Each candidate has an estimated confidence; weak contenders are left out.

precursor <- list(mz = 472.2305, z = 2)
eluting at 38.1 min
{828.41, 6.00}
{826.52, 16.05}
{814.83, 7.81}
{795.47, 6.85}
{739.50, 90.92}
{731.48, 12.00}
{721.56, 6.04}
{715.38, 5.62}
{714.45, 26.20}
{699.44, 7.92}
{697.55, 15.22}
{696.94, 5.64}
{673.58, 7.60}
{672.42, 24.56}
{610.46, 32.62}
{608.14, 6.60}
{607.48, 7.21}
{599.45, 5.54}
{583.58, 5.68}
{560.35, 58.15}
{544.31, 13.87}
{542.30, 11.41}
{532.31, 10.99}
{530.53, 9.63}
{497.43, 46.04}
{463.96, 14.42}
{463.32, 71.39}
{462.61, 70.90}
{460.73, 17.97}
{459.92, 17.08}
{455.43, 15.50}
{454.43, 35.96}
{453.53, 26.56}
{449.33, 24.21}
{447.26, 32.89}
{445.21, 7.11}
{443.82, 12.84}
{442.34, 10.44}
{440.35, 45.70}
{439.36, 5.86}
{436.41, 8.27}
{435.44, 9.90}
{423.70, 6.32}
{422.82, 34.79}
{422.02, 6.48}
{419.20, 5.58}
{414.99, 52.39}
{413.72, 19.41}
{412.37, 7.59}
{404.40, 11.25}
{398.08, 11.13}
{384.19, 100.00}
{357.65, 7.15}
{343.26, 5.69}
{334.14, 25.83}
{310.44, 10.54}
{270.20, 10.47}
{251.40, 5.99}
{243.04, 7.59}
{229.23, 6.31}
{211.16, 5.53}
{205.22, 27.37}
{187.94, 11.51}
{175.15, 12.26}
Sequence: GM[Oxidation]ELIHEV (99%)
Mods: oxidation on M2; Molecular formula: C40H66N10O14S; Share of listed intensity explained: 44%; Bonds covered: 7 of 7; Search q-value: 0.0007; Order taken from the database: none
Marked peaks: 205.22 b2, 229.23 y2-H2O, 334.14 b3, 384.19 y3, 443.82 y7 2+, 447.26 b4, 463.32 precursor-H2O 2+, 497.43 y4, 542.30 b5-H2O, 560.35 b5, 610.46 y5, 697.55 b6, 721.56 y6-H2O, 739.50 y6, 826.52 b7

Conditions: The material is from Bacteroides thetaiotaomicron. Bacteroides thetaiotaomicron strain 3731 was grown on seaweed-derived carrageenan or galactose as the sole carbon source, in triplicate. Soluble, secreted and membrane proteomes were enriched and analysed by LC-MS/MS to find proteins used in seaweed polysaccharide degradation. Cleaved with trypsin. The measurements used LTQ Orbitrap Classic as the mass spectrometer and CID for fragmentation. Fragment masses are of low resolution, good to about 0.5 m/z.